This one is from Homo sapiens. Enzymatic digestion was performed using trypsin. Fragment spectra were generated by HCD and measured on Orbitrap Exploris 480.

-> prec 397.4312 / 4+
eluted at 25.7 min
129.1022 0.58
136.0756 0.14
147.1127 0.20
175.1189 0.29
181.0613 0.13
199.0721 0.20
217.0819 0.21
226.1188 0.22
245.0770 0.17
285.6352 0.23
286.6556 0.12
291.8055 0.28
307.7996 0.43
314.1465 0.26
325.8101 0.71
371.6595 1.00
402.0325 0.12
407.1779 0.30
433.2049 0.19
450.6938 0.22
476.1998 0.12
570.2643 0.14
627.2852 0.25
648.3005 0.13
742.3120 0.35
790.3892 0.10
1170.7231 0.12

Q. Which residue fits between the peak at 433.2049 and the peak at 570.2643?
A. That is a gap of 137.0594, so it matches histidine (H) (residue mass 137.0589).

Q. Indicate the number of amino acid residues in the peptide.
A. Number of residues: 14.

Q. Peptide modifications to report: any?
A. Yes. Modification list: deamidation on N9.

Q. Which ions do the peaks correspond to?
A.
175.12: y(1)
217.08: a(2)
245.08: b(2)
285.64: y(4)++
314.15: y(5)++
371.66: y(6)++
407.18: y(7)++
433.20: y(3)
450.69: y(8)++
570.26: y(4)
627.29: y(5)
742.31: y(6)

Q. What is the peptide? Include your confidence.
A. DENKLSSAN(+0.98)GHEER - 0.99

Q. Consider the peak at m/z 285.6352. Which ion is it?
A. The peak at m/z 285.6352 is assigned to y(4)++, which represents the last 4 residues (HEER), charge 2+.

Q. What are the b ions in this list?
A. b2.

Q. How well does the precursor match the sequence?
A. The deviation from the calculated m/z of 397.4315 is -0.7 ppm.